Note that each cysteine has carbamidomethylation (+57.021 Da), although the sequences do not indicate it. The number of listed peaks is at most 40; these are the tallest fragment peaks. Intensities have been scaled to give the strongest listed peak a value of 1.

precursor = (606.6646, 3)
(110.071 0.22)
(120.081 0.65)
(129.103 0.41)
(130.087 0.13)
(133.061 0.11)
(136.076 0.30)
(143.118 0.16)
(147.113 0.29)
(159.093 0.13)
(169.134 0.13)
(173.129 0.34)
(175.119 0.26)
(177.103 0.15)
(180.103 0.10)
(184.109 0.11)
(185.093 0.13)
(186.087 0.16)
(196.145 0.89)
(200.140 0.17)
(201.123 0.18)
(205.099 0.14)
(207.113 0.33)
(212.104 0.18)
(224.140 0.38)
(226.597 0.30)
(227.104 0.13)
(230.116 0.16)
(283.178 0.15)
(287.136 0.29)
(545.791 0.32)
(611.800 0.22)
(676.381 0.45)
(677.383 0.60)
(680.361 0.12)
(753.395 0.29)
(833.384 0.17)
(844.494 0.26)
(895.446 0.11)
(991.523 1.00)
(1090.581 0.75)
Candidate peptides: {"AGTVTANIPQ[Deamidated]AIEEFKK": 0.75}
What each peak is: {"120.081": "imm F", "129.103": "y1-H2O", "130.087": "y1-NH3", "147.113": "y1", "212.104": "b3-H2O", "230.116": "b3", "287.136": "int. TAN", "545.791": "y9++", "680.361": "y5", "1090.581": "y9"}

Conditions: This one is from Arabidopsis thaliana. Sample details: strain: Col-0; genotype: wild type; treatment: 15N metabolic labelling. Digestion: trypsin. Peptides were fragmented with HCD and the spectra were recorded on Orbitrap Exploris 240.